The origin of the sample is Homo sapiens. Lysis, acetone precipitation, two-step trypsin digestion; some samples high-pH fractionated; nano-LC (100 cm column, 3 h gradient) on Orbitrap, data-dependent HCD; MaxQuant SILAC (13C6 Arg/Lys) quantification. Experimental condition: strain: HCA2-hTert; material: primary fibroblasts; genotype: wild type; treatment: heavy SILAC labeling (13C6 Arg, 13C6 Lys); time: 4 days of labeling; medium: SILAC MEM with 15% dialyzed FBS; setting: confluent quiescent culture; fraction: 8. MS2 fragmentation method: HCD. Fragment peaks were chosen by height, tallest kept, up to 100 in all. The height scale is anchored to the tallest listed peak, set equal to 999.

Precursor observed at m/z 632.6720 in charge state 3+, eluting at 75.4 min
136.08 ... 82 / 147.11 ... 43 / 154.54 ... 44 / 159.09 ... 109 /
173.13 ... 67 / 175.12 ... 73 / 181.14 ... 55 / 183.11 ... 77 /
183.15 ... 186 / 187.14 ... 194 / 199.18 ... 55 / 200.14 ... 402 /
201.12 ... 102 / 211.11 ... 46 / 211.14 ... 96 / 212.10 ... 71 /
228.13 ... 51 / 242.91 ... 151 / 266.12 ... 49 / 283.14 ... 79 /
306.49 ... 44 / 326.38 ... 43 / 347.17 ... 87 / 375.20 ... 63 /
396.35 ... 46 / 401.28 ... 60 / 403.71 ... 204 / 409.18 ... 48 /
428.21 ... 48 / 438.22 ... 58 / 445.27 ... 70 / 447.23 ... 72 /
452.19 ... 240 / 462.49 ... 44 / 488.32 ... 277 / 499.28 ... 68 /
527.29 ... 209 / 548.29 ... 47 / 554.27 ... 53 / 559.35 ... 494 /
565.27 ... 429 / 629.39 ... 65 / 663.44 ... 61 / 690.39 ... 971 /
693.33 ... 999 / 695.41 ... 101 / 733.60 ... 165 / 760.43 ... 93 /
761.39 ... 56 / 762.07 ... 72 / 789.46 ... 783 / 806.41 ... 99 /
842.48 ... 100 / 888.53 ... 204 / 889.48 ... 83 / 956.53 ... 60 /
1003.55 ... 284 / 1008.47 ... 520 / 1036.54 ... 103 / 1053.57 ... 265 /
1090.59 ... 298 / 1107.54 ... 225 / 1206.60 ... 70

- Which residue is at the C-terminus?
  Arginine, written R.

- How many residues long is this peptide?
  A total of 17 residues.

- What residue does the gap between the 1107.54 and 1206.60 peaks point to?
  Observed 99.06, residue mass 99.07, matched to valine (V).

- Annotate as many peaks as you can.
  {"y(1)": 175.12, "y(3)": 401.28, "y(4)": 488.32, "y(5)": 559.35, "y(6)": 690.39, "y(7)": 789.46, "y(8)": 888.53, "y(9)": 1003.55, "y(10)": 1090.59, "b(2)": 266.12, "b(4)": 452.19, "b(5)": 565.27, "b(5)++": 283.14, "b(6)": 693.33, "b(6)++": 347.17, "b(7)": 806.41, "b(7)++": 403.71, "b(8)++": 447.23, "b(9)": 1008.47, "b(10)": 1107.54, "b(10)++": 554.27, "b(11)": 1206.60, "b(8)-H2O++": 438.22, "int(IS-CO)": 173.13, "int(IS-H2O)": 183.11, "int(IS)": 201.12}

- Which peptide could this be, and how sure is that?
  HQDALQISDVVMASLLR
Chance of being right: 0.99
Close rivals: none close

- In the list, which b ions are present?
  b2, b4, b5, b6, b7, b8, b9, b10 and b11.

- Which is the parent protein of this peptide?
  Importin subunit beta-1 (KPNB1, Q14974), residues 597 to 613.

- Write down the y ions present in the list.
  y1, y3, y4, y5, y6, y7, y8, y9 and y10.

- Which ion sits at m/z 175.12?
  m/z 175.12 is labelled y(1), which refers to the last residue (R), charge 1+.